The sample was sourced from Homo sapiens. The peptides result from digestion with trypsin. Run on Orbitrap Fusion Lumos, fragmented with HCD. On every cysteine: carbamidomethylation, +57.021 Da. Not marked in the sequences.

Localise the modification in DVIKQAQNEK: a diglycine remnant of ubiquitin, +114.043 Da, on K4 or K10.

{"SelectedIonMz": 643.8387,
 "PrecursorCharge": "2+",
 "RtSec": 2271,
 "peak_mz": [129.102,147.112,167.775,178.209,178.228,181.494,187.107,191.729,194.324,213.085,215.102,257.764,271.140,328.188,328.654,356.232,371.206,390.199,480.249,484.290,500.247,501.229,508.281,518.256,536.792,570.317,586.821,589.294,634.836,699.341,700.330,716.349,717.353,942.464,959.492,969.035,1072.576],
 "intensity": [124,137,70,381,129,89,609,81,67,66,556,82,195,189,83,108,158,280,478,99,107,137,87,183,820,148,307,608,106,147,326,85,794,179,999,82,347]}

The site that agrees with y4 at 518.256, y5 at 589.294 and y6 at 717.353 is K4 and not K10. The location is K4: DVIK(gg)QAQNEK.

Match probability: 0.99
Fragment ions:
129.102  y1-H2O
147.112  y1
187.107  a2
215.102  b2
328.188  b3
356.232  internal IK(gg)
371.206  internal K(gg)Q
390.199  y3
480.249  y7++
484.290  internal IK(gg)Q
500.247  y4-H2O
501.229  y4-NH3
518.256  y4
536.792  y8++
589.294  y5
634.836  parent-H2O++
699.341  y6-H2O
700.330  y6-NH3
717.353  y6
942.464  y7-NH3
959.492  y7
1072.576  y8